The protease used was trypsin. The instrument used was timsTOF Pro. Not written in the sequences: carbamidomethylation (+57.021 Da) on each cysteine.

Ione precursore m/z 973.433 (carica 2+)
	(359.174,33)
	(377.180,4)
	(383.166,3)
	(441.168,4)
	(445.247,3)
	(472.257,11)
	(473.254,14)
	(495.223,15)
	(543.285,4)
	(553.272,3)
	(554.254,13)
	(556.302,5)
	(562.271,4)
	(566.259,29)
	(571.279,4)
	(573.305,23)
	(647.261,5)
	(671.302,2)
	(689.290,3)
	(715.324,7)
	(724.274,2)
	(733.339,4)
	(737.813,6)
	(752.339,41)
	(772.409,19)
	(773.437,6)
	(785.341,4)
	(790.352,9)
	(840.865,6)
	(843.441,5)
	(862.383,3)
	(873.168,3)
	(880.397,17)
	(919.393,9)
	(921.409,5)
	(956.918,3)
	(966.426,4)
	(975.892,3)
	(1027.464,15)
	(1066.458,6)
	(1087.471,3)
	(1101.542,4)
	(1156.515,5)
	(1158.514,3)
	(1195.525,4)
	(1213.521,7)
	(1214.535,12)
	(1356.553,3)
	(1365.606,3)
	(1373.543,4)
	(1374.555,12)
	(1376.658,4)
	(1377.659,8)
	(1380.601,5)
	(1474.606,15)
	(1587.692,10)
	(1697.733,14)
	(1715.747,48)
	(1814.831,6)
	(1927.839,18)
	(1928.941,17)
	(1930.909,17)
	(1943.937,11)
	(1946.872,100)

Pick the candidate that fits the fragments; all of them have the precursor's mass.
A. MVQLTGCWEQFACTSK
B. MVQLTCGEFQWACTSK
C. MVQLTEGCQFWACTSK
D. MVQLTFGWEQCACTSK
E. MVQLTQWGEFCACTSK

Candidate B.

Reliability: 99%
Peak labels:
b3 359.174
b4 472.257
y4 495.223
y5 566.259
b5 573.305
b6-H2O 715.324
b6 733.339
y12^2 737.813
y6 752.339
y13-H2O^2 785.341
b7 790.352
y7-H2O 862.383
y7 880.397
b8 919.393
y8 1027.464
b9 1066.458
y9 1156.515
y10-H2O 1195.525
y10 1213.521
y11-NH3 1356.553
y11 1373.543
b11 1380.601
y12 1474.606
y13 1587.692
y14-H2O 1697.733
y14 1715.747
y15 1814.831